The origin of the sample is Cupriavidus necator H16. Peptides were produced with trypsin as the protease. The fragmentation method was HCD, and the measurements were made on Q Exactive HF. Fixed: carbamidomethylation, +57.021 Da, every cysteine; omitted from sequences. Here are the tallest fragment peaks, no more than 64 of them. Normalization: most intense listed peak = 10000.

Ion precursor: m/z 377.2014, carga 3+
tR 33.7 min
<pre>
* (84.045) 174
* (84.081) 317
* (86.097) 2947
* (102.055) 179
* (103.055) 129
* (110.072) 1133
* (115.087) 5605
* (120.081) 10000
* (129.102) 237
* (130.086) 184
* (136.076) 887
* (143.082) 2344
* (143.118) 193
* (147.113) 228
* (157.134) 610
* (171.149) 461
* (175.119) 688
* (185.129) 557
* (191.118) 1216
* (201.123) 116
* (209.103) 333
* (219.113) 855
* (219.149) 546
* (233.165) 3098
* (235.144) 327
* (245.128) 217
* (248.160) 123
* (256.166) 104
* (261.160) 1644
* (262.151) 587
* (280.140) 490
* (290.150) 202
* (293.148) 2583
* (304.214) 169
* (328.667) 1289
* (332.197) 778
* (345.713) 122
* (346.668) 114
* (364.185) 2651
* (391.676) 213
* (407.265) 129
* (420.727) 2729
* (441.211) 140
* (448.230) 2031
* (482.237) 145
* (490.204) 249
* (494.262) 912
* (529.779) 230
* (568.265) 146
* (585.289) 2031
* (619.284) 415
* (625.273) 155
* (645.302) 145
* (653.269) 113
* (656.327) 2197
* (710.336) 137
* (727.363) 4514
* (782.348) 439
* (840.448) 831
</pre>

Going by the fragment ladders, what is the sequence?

The precursor's neutral mass is 1128.582 Da, given m/z 377.2014 and charge 3+.

y ions in order from the C-terminus, measured from water plus a proton (19.018):
y1 175.119: +156.101 = R
y2 262.151: +87.032 = S
y3 448.230: +186.079 = W
y4 585.289: +137.059 = H
y5 656.327: +71.038 = A
y6 727.363: +71.036 = A
y7 840.448: +113.085 = L/I
The last y ion falls 289.14 short of MH+, which corresponds to a stretch of undetermined residues

b ions read from the N-terminal end; the starting point is a proton (1.007):
b2 143.082: +142.075 = tentatively A + A
b3 290.150: +147.068 = F

What the steps support is <gap 142.075>FLAAHWSR; they leave the rest open. Read L as L or I.

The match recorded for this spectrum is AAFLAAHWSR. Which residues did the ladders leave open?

AA accounts for the 142.075 gap (calc. 142.074).
Peptide mass: 1128.583 Da (calculated).

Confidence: 99%
Fragment annotation: y1 at 175.119; y2 at 262.151; y3 at 448.230; y4 at 585.289; y4(2+) at 293.148; y5 at 656.327; y5(2+) at 328.667; y6 at 727.363; y6(2+) at 364.185; y7 at 840.448; y7(2+) at 420.727; y8(2+) at 494.262; y9(2+) at 529.779; b2 at 143.082; b3 at 290.150; y2-17 at 245.128; y4-17 at 568.265; y6-17 at 710.336; a2 at 115.087; int LA-28 at 157.134; int LA at 185.129; int AF-28 at 191.118; int AH at 209.103; int AF at 219.113; int FL-28 at 233.165; int LAA at 256.166; int FL at 261.160; int AAH at 280.140; int AFL at 332.197; imm(L/I) at 86.097; imm(H) at 110.072; imm(F) at 120.081